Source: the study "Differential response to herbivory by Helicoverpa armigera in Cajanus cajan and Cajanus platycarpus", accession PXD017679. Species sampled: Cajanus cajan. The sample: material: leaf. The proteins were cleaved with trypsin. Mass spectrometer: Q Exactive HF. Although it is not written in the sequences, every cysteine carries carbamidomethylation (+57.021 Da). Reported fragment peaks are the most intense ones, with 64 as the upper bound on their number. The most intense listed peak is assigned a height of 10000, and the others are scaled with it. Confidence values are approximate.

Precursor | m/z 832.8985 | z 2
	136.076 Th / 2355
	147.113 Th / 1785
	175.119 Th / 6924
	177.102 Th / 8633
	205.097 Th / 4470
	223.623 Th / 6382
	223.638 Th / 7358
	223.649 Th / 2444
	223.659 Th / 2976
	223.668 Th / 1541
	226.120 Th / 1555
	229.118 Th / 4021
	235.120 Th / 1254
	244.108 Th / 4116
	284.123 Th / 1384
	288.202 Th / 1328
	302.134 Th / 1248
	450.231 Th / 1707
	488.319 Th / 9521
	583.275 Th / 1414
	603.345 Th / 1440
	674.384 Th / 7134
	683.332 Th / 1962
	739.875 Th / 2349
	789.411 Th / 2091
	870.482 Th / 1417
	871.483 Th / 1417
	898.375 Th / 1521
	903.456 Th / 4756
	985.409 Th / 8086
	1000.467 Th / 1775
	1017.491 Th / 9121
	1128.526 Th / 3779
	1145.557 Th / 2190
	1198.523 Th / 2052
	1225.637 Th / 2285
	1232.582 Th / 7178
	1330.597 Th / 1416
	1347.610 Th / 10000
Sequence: GFIDSQNNDADSIIR
Certainty: almost certain
Modified residues: none; Elemental formula: C69H109N21O27; Calculated monoisotopic mass: 1663.7802 Da; Mass error: +1.4 ppm; Share of listed intensity explained: 59%; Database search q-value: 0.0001; Protein: CCR4-NOT transcription complex subunit 1 (KK1_020926, A0A151UBL8); Location: 514-528; Organism: Cajanus cajan; Order not shown by the fragments: G1-F2, S12-I13
Marked peaks:
mz,ion
175.119,y1
288.202,y2
488.319,y4
603.345,y5
674.384,y6
789.411,y7
903.456,y8
1017.491,y9
1145.557,y10
1232.582,y11
1347.610,y12
205.097,b2
1000.467,y9-NH3
1128.526,y10-NH3
1330.597,y12-NH3
177.102,a2
229.118,internal ID